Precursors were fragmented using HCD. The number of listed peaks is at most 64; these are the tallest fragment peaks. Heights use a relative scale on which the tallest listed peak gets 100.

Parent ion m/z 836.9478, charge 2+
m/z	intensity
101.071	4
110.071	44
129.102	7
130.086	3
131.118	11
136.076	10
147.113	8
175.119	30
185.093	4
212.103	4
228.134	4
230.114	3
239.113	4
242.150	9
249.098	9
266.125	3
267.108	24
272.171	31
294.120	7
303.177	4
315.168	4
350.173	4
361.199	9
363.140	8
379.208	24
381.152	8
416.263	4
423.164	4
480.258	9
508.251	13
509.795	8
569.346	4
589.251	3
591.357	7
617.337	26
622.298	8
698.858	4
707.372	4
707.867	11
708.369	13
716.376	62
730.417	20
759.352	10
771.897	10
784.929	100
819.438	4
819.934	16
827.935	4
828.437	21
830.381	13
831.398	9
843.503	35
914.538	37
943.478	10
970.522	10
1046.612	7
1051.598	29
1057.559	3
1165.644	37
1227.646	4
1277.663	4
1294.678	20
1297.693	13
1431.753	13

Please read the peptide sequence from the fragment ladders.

Precursor m/z 836.9478 at 2+ works out to 1671.881 Da neutral mass.

Here is the y series, read from the C-terminus and starting from water plus a proton (19.018):
y1 175.119: +156.101 = R
y2 303.177: +128.058 = Q
y3 416.263: +113.086 = L/I
y5 617.337: +201.074 = a gap that may be N + S (this step gives no order)
y6 730.417: +113.080 = L/I
y7 843.503: +113.086 = L/I
y8 914.538: +71.035 = A
y9 1051.598: +137.060 = H
y10 1165.644: +114.046 = N
y11 1294.678: +129.034 = E
y12 1431.753: +137.075 = H
The last y ion falls 241.14 short of MH+, which corresponds to a gap that may be L/I + Q (this step gives no order)

b series, read from the N-terminus, starting from a proton (1.007):
b2 242.150: +241.143 = a gap that may be L/I + Q (this step gives no order)
b3 379.208: +137.058 = H
b4 508.251: +129.043 = E
b5 622.298: +114.047 = N
b6 759.352: +137.054 = H
b7 830.381: +71.029 = A
b8 943.478: +113.097 = L/I

These steps get as far as <gap 241.143>HENHALL<gap 201.074>LQR, leaving the gaps open. L is written for L/I.

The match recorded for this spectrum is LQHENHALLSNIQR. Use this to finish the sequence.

Gap 241.143 -> LQ (241.143)
Gap 201.074 -> SN (201.075)
The peptide's calculated mass is 1671.881 Da.

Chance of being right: 99%
Fragment matches:
175.119 y1
303.177 y2
416.263 y3
617.337 y5
730.417 y6
843.503 y7
914.538 y8
1051.598 y9
1165.644 y10
1294.678 y11
1431.753 y12
716.376 y12^2
242.150 b2
379.208 b3
508.251 b4
622.298 b5
759.352 b6
830.381 b7
943.478 b8
1277.663 y11-17
707.372 y12-18^2
707.867 y12-17^2
771.897 y13-17^2
361.199 b3-18
480.258 a4
827.935 parent-18^2
828.437 parent-17^2
228.134 internal NI
239.113 internal HE-28
249.098 internal HE-18
266.125 internal QH
267.108 internal HE
315.168 internal LSN
363.140 internal HEN-18
381.152 internal HEN
101.071 imm Q
110.071 imm H
708.369 y12-17^2 iso1